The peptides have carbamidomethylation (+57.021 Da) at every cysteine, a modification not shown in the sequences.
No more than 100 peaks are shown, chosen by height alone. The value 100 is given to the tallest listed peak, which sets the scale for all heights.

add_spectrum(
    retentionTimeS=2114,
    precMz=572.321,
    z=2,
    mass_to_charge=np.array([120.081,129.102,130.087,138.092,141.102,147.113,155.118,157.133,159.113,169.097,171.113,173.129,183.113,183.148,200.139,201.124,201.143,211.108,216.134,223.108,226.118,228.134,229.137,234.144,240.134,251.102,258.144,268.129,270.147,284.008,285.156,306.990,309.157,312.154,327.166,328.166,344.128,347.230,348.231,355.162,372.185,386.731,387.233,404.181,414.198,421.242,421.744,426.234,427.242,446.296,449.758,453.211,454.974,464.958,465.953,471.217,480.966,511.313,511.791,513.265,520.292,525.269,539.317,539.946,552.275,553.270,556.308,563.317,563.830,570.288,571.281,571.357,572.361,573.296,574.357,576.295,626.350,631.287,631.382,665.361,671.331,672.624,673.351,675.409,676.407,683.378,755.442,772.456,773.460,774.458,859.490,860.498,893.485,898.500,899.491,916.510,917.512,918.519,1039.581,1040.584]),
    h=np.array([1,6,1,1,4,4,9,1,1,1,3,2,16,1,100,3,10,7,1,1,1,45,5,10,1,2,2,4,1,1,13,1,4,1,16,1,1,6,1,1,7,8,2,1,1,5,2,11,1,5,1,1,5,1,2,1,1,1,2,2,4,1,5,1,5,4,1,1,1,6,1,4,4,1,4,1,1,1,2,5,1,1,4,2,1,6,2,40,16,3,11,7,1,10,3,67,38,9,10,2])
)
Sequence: NLGSPTQVISK (99%)
Molecular formula: C49H86N14O17; Calculated monoisotopic mass: 1142.6295 Da; Intensity explained: 83%; Bonds covered: 9 of 10; Protein: TERF1-interacting nuclear factor 2 (TINF2, Q9BSI4); Residues: 292-302; Protein's organism: Homo sapiens; Observed mass: 1142.627 Da
Peak assignments: 129.10 is y1-H2O, 130.09 is y1-NH3, 147.11 is y1, 171.11 is internal-LG, 173.13 is internal-IS-CO, 183.11 is internal-IS-H2O, 200.14 is a2, 201.12 is internal-IS, 201.14 is a2 isotope, 211.11 is b2-NH3, 216.13 is y2-H2O, 228.13 is b2, 229.14 is b2 isotope, 234.14 is y2, 240.13 is internal-LGS-H2O, 258.14 is internal-LGS, 268.13 is b3-NH3, 285.16 is b3, 309.16 is internal-PTQ-H2O, 327.17 is internal-PTQ, 347.23 is y3, 348.23 is y3 isotope, 355.16 is b4-NH3, 372.19 is b4, 386.73 is y7++, 387.23 is y7++ isotope, 414.20 is internal-SPTQ, 421.24 is y8-H2O++, 421.74 is y8-H2O++ isotope, 426.23 is internal-PTQV, 446.30 is y4, 449.76 is y9-H2O++, 539.32 is internal-PTQVI, 552.28 is b6-H2O, 563.32 is parent-H2O++, 570.29 is b6, 574.36 is y5, 626.35 is internal-PTQVIS, 675.41 is y6, 676.41 is y6 isotope, 772.46 is y7, 773.46 is y7 isotope, 774.46 is y7 2nd isotope, 859.49 is y8, 860.50 is y8 isotope, 898.50 is y9-H2O, 899.49 is y9-NH3, 916.51 is y9, 917.51 is y9 isotope, 918.52 is y9 2nd isotope

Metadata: The analysed material came from Homo sapiens. Protein digestion was performed with trypsin. Acquired with HCD fragmentation.